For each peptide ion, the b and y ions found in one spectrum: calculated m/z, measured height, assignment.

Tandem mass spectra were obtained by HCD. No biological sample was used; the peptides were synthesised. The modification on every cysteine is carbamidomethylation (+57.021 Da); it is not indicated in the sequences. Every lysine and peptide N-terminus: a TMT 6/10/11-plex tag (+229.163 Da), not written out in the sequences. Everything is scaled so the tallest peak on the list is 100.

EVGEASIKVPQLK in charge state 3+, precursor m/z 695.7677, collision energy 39
(357.739,4) "y4 2+"
(359.213,33) "b1"
(376.276,26) "y1"
(458.281,13) "b2"
(489.360,19) "y2"
(515.303,5) "b3"
(585.902,9) "y6 2+"
(617.418,7) "y3"
(636.882,83) "b8 2+"
(642.444,4) "y7 2+"
(644.345,17) "b4"
(685.960,5) "y8 2+"
(686.416,42) "b9 2+"
(714.471,100) "y4"
(715.382,5) "b5"
(721.479,8) "y9 2+"
(786.000,2) "y10 2+"
(798.972,7) "b11 2+"
(802.414,14) "b6"
(813.540,13) "y5"
(814.511,13) "y11 2+"
(855.514,4) "b12 2+"
(864.045,9) "y12 2+"
(915.498,7) "b7"
(1170.797,1) "y6"
(1272.756,3) "b8"
(1371.825,2) "b9"

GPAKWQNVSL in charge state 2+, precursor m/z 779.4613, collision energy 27
(219.134,1) "y2"
(287.192,11) "b1"
(432.245,1) "y4"
(455.282,3) "b3"
(499.813,7) "b5 2+"
(563.842,19) "b6 2+"
(620.864,45) "b7 2+"
(636.369,3) "y9 2+"
(670.398,100) "b8 2+"
(713.914,49) "b9 2+"
(746.383,1) "y6"
(812.539,5) "b4"
(998.619,2) "b5"
(1103.641,1) "y7"
(1126.677,2) "b6"
(1271.731,3) "y9"

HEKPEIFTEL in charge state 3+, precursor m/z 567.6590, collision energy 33
(132.102,21) "y1"
(261.145,5) "y2"
(362.192,5) "y3"
(367.229,4) "b1"
(427.268,34) "b3 2+"
(496.272,4) "b2"
(540.316,79) "b5 2+"
(596.858,100) "b6 2+"
(670.392,84) "b7 2+"
(720.916,42) "b8 2+"
(785.438,46) "b9 2+"
(853.530,1) "b3"